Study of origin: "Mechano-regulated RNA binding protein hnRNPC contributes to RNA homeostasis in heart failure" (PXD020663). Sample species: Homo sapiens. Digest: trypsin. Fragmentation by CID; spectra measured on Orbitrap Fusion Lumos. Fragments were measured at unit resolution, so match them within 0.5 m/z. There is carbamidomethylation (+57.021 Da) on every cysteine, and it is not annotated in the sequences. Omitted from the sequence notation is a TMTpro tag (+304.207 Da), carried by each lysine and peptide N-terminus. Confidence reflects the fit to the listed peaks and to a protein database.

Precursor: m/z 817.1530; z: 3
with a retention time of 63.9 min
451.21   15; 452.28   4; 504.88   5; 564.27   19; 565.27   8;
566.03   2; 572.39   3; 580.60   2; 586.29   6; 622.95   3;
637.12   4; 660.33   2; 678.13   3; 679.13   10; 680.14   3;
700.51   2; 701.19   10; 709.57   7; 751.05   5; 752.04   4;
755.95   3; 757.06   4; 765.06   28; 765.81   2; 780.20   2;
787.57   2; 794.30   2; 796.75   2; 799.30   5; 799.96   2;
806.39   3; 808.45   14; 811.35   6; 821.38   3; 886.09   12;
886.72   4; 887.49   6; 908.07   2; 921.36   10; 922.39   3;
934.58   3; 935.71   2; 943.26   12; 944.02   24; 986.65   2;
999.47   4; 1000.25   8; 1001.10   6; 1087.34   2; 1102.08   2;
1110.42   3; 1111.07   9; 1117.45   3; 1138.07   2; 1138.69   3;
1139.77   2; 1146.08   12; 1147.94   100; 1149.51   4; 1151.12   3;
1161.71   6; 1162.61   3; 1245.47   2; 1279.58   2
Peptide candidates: {"GKLTYTQQLEDLK": "almost certain"}
Modifications: only the fixed ones
Calculated mass: 2448.4410 Da
Precursor mass error: -1.5 ppm
Share of listed intensity explained: 37%
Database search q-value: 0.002
Taxon: Homo sapiens
Annotation: 451.21: y1 | 452.28: y1 iso1 | 564.27: y2 | 565.27: y2 iso1 | 679.13: y3 | 680.14: y3 iso1 | 701.19: b7++ | 765.06: b8++ | 794.30: b2 | 808.45: y4 | 821.38: b9++ | 886.09: b10++ | 921.36: y5 | 922.39: y5 iso1 | 944.02: b11++